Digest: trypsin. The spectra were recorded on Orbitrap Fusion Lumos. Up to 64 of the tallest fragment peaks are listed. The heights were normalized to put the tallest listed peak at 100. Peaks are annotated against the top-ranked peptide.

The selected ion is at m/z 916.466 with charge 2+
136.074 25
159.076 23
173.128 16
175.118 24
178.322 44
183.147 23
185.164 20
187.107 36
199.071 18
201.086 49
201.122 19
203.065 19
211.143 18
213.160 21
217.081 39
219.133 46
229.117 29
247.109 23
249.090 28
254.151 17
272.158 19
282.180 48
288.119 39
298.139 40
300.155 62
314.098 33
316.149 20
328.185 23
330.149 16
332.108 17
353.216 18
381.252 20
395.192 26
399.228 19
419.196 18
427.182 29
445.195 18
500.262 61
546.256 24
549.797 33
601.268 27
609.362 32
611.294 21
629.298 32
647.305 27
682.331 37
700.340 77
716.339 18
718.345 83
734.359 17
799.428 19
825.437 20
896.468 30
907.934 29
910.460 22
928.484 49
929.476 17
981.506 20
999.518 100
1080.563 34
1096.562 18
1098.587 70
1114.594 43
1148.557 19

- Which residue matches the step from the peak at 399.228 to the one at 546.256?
  The spacing comes out at 147.028. That corresponds to methionine (M) with oxidation, residue mass 147.035.

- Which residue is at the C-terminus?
  Leucine or isoleucine (L/I).

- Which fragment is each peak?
  - internal-AS, 159.076
- internal-PI-CO, 183.147
- internal-VL-CO, 185.164
- internal-SE-H2O, 199.071
- b2, 201.086
- y2-H2O, 201.122
- internal-DS, 203.065
- internal-PI, 211.143
- internal-VL, 213.160
- internal-SE, 217.081
- y2, 219.133
- internal-LD, 229.117
- internal-VM(+15.99), 247.109
- internal-M(+15.99)T, 249.090
- a3, 272.158
- internal-API, 282.180
- internal-SEA, 288.119
- internal-LDS-H2O, 298.139
- b3, 300.155
- internal-DSE-H2O, 314.098
- internal-LDS, 316.149
- internal-VLD, 328.185
- internal-DSE, 332.108
- internal-APIA, 353.216
- internal-PIAV, 381.252
- b4, 399.228
- internal-VM(+15.99)TA, 419.196
- internal-LDSE, 445.195
- b5, 546.256
- internal-PIAVLD, 609.362
- b6-H2O, 629.298
- b6, 647.305
- b7-H2O, 700.340
- y7-H2O, 716.339
- b7, 718.345
- y7, 734.359
- b9-H2O, 910.460
- b9, 928.484
- b10-H2O, 981.506
- b10, 999.518
- b11-H2O, 1080.563
- b11, 1098.587
- y11, 1114.594

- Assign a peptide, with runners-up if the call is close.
  EAVVM(+15.99)TAPIAVLDSEASL (99%)

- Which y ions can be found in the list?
  y2, y7 and y11.

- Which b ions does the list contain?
  b2, b3, b4, b5, b6, b7, b9, b10 and b11.

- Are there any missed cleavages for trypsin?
  Missed cleavages: none.